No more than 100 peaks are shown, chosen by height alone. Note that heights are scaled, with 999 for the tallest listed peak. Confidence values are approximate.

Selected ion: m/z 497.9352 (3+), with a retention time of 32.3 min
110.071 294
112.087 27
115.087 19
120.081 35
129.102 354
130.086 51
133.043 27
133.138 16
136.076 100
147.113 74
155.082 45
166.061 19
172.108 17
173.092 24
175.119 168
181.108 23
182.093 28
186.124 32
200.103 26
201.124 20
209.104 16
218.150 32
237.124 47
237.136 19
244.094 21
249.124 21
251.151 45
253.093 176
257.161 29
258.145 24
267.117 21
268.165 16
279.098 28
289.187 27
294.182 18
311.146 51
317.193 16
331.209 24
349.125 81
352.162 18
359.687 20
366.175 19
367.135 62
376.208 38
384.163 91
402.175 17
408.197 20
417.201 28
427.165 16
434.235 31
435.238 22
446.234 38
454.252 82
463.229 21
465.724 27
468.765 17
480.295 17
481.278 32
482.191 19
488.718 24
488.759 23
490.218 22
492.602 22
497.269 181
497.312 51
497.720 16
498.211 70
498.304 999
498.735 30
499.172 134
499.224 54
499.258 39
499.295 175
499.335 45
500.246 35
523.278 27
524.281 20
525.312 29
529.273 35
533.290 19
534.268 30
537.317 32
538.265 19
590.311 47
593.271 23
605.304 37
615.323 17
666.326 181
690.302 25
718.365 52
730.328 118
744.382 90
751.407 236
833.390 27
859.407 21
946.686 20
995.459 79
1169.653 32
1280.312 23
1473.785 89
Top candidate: QAINEGKPEHVAAK, probability 0.99
Formula: C64H106N20O21
Calculated monoisotopic mass: 1490.7841 Da
Precursor mass error: -0.2 ppm
Cleavages seen: 9 of 13
Measured neutral mass: 1490.784 Da
Cleavage: one end was not made by the enzyme
Peaks accounted for: 110.071 (H immonium), 129.102 (y1-H2O), 130.086 (y1-NH3), 147.113 (y1), 172.108 (a2), 182.093 (b2-H2O), 200.103 (b2), 201.124 (y2-NH3), 218.150 (y2), 289.187 (y3), 366.175 (internal EHV), 376.208 (y7++), 463.229 (internal PEHV), 468.765 (y9++), 525.312 (y5), 533.290 (y10++), 534.268 (internal PEHVA), 538.265 (b5-H2O), 590.311 (y11++), 605.304 (internal PEHVAA), 751.407 (y7)

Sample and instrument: Digestion was done with trypsin. The mass spectrometer was Orbitrap Exploris 480.